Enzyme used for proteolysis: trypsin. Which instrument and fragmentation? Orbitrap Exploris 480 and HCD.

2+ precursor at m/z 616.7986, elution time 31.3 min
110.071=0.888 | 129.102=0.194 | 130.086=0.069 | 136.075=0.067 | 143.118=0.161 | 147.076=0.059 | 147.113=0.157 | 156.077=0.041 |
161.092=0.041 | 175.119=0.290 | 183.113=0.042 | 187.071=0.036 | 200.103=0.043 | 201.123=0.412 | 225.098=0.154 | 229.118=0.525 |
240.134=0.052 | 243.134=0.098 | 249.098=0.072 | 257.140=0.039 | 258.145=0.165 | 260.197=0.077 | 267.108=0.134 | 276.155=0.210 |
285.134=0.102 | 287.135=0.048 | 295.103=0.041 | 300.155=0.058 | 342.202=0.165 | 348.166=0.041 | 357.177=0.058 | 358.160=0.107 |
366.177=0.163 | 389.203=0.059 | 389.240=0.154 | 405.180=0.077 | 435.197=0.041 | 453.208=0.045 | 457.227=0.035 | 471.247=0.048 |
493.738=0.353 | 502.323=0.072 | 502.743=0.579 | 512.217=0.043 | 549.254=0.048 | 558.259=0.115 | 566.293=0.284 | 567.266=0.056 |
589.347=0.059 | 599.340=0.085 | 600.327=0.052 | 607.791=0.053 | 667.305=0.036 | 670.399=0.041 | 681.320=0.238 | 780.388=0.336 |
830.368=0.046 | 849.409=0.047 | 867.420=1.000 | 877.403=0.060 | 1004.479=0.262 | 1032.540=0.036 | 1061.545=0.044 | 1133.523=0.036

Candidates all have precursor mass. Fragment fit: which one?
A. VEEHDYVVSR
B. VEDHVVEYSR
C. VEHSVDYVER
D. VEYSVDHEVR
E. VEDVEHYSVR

C (VEHSVDYVER). Matched b and y ions by option: 7 for A, 6 for B, 14 for C, 7 for D and 6 for E.

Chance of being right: 99%
Peak assignments: imm H = 110.071, imm Y = 136.075, y1 = 175.119, a2 = 201.123, internal HS = 225.098, b2 = 229.118, internal EH-H2O = 249.098, internal EH = 267.108, y2-NH3 = 287.135, b3-H2O = 348.166, b3 = 366.177, b4-H2O = 435.197, b4 = 453.208, y8-H2O++ = 493.738, y8++ = 502.743, y9-H2O++ = 558.259, y4 = 566.293, y9++ = 567.266, prec-H2O++ = 607.791, b6 = 667.305, y5 = 681.320, y6 = 780.388, b7 = 830.368, y7-H2O = 849.409, y7 = 867.420, y8 = 1004.479, y9 = 1133.523